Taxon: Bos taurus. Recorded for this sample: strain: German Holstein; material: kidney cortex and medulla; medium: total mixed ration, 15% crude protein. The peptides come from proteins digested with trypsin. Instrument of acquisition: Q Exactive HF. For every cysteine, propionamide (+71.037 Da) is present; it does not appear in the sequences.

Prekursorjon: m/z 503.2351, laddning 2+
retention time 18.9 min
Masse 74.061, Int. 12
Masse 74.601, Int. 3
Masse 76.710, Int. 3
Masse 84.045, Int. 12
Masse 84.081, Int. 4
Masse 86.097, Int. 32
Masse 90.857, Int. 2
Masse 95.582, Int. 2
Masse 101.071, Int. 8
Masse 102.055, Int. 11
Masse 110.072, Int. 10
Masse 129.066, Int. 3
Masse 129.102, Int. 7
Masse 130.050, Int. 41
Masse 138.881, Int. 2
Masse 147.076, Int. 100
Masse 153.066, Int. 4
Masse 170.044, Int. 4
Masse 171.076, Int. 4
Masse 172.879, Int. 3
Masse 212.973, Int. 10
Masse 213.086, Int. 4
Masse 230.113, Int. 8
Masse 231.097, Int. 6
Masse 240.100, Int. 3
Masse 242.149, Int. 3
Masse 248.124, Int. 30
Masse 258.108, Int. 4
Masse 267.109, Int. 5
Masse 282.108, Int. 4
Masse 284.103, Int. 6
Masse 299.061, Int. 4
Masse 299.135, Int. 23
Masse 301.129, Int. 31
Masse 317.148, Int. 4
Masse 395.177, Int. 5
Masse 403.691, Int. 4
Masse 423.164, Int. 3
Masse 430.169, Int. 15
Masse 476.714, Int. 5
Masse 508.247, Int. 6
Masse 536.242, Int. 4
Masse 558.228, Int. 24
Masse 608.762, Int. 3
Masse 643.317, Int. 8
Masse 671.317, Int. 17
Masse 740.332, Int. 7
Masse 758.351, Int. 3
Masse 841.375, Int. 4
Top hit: YHEQLSTQ (prob. 0.99)
PTMs: none; Theoretical neutral mass: 1004.4563 Da; Precursor mass error: -0.7 ppm; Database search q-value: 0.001; Protein match: Clathrin heavy chain 1 (CLTC, P49951); Residues: 689-696; Organism: Bos taurus; Precursor neutral mass: 1004.456 Da; Specificity: one end was not made by the enzyme
Peak assignments: 147.076 = y1; 130.050 = y1-NH3; 86.097 = Imm-L/I; 301.129 = b2; 248.124 = y2; 558.228 = b4; 671.317 = b5; 430.169 = b3; 74.061 = Imm-T; 84.045 = Imm-E-H2O; 102.055 = Imm-E; 110.072 = Imm-H; 230.113 = y2-H2O; 643.317 = a5; 101.071 = Imm-Q; 740.332 = b6-H2O; 508.247 = internal-HEQL; 231.097 = y2-NH3; 267.109 = internal-HE; 258.108 = internal-EQ; 841.375 = b7-H2O; 317.148 = y3-H2O; 758.351 = b6; 240.100 = internal-EQ-H2O; 242.149 = internal-QL; 129.066 = y1-H2O